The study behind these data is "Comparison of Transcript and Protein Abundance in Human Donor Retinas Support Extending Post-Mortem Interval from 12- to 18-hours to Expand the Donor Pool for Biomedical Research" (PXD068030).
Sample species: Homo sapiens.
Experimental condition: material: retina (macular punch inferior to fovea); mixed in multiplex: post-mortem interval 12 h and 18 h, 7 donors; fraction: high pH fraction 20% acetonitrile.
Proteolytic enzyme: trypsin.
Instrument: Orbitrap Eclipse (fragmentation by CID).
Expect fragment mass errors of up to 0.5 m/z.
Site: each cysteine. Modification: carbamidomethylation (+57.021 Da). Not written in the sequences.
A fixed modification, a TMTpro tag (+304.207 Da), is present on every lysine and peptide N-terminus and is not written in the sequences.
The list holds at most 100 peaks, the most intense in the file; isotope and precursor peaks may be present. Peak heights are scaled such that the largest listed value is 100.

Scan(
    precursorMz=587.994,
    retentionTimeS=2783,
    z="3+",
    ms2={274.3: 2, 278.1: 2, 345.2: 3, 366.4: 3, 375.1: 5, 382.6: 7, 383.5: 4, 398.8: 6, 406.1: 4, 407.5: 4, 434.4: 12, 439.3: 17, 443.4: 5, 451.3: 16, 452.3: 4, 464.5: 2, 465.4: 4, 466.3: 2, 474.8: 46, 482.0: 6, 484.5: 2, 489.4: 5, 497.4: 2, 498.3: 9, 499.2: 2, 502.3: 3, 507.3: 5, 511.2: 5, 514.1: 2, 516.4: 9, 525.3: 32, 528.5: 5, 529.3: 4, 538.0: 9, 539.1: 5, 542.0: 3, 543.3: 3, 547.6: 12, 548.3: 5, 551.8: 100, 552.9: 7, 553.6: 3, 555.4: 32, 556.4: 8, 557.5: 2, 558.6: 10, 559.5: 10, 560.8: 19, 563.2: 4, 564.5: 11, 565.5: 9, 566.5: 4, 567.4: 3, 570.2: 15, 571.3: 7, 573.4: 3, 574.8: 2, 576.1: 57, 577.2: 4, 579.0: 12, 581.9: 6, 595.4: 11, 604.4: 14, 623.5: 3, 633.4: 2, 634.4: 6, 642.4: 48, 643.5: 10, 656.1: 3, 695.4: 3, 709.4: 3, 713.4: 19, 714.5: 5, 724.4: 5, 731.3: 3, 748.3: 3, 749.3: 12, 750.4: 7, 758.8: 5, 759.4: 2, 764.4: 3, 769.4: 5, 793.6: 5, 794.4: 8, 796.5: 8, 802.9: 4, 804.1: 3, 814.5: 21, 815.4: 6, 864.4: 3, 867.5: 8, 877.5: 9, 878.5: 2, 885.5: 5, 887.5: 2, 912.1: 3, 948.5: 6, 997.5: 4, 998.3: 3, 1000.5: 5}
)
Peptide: ELSDQATASPIVAR 99%
Formula: C69[13C]7H129N19[15N]2O26
Calculated mass: 1760.9593 Da
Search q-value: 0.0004
Source protein: WD repeat-containing protein 44 (WDR44, Q5JSH3)
Position in protein: 88-101
Residues whose order the peaks leave open: E1-S3, P10-I11, V12-R14
Annotation:
551.8 → b(8)-H2O²⁺
642.4 → y(6)
474.8 → b(6)²⁺
525.3 → b(7)²⁺
555.4 → y(5)
814.5 → y(8)
560.8 → b(8)²⁺
713.4 → y(7)
439.3 → b(5)²⁺
604.4 → b(9)²⁺
434.4 → b(1) or y(9)-H2O²⁺
749.3 → b(4)
595.4 → b(9)-H2O²⁺
643.5 → y(6)+i
516.4 → b(7)-H2O²⁺
877.5 → b(5)
498.3 → y(10)-H2O²⁺
867.5 → y(9)-H2O
556.4 → y(5)+i
750.4 → b(4)+i
815.4 → y(8)+i
634.4 → b(3)
948.5 → b(6)
885.5 → y(9)
714.5 → y(7)+i
345.2 → y(3)
878.5 → b(5)+i